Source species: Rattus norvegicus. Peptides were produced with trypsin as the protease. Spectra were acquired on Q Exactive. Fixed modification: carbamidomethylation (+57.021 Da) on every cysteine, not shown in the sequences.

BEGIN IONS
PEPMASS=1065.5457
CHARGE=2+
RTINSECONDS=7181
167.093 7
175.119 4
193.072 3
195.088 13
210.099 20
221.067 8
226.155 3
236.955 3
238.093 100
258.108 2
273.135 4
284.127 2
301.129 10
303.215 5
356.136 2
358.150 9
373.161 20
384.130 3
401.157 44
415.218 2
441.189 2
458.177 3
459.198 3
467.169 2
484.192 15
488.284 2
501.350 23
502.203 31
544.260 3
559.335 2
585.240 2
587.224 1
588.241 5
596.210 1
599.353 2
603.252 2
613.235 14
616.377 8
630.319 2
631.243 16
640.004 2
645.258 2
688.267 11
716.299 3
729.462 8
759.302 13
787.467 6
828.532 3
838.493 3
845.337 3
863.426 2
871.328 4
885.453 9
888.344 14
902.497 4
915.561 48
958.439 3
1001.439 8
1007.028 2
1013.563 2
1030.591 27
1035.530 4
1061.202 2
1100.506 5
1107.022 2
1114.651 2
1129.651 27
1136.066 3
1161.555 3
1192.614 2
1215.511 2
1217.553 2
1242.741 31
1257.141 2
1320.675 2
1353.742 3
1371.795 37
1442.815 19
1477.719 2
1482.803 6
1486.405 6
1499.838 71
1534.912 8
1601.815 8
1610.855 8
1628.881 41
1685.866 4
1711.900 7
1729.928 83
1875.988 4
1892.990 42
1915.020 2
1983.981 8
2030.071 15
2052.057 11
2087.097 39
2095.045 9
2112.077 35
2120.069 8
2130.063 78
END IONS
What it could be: {"(carb)-GHYTEGAELVDSVLDVVRK": "90%"}
Chemical formula: C92H148N26O32
Share of listed intensity explained: 70%
Identified fragments: b2 at 238.093; y16 at 1729.928; y14 at 1499.838; y8 at 915.561; b3 at 401.157; y17 at 1892.990; y15 at 1628.881; y12 at 1371.795; b4 at 502.203; y11 at 1242.741; y9 at 1030.591; y10 at 1129.651; y4 at 501.350; a2 at 210.099; a3 at 373.161; y13 at 1442.815; b5 at 631.243; y18 at 2030.071; b4-H2O at 484.192; b8 at 888.344; b5-H2O at 613.235; b7 at 759.302; b6 at 688.267; internal-HY at 301.129; y6 at 729.462; b9 at 1001.439; y5 at 616.377; y15-H2O at 1610.855; b18 at 1983.981; y16-H2O at 1711.900; y14-NH3 at 1482.803; b10 at 1100.506; y2 at 303.215; y17-NH3 at 1875.988; internal-HY-CO at 273.135; y7 at 828.532; internal-EGA at 258.108; y9-NH3 at 1013.563; b11 at 1215.511; internal-LVDS at 415.218; a5 at 603.252; y18-NH3(2+) at 1007.028; y5-NH3 at 599.353